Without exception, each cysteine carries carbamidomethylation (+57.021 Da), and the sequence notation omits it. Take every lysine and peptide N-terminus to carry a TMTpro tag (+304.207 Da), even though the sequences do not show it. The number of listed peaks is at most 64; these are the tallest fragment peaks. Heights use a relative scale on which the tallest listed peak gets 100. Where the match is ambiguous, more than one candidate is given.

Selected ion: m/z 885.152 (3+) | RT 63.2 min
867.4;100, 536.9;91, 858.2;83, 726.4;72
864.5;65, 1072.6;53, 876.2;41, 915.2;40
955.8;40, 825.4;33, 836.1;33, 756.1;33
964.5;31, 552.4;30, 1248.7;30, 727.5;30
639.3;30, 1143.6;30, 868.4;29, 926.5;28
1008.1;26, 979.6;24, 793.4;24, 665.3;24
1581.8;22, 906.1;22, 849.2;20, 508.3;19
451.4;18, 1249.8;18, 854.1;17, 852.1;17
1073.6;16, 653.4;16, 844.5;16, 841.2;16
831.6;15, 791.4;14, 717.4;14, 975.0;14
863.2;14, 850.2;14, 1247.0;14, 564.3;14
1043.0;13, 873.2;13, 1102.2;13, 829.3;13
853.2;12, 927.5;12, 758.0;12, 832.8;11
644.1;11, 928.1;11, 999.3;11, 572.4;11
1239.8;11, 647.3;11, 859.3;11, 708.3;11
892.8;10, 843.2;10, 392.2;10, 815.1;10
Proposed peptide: RPVSGVGDAPGTSNGATVSSTK (confidence 99%)
Theoretical neutral mass: 2652.4328 Da; Matched intensity: 51%; Bonds covered: 10 of 21; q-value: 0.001; Organism: Homo sapiens; Precursor neutral mass: 2652.434 Da; Order not shown by the fragments: R1-S4, G5-G7, P10-A16
Fragment annotation:
m/z 536.9: b8^2+
m/z 552.4: y2
m/z 572.4: b9^2+
m/z 639.3: y3
m/z 708.3: y4-H2O
m/z 726.4: y4
m/z 727.5: y4 iso1
m/z 756.1: y13^2+
m/z 791.4: y14^2+ or b14-H2O^2+
m/z 825.4: y5
m/z 849.2: y15^2+
m/z 864.5: b16^2+
m/z 906.1: b17-H2O^2+
m/z 915.2: b17^2+
m/z 926.5: y6
m/z 927.5: y6 iso1
m/z 955.8: y18^2+
m/z 964.5: b18^2+
m/z 979.6: y7-H2O
m/z 999.3: y19^2+ or b19-H2O^2+
m/z 1008.1: b19^2+
m/z 1072.6: b8
m/z 1073.6: b8 iso1
m/z 1102.2: b21^2+
m/z 1143.6: b9
m/z 1581.8: y14

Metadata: Organism of origin: Homo sapiens. Recorded for this sample: strain: HEK293; material: streptavidin pulldown of cell lysate; extract: biotinylated proteins (BASU proximity labelling, streptavidin enrichment); mixed conditions: ZIKV sfRNA-BoxB or control RNA motif, Zika virus or mock infection. Protease for the digest: trypsin. The spectra come from Q Exactive HF, and fragmentation was by CID. Fragments were measured at unit resolution, so match them within 0.5 m/z.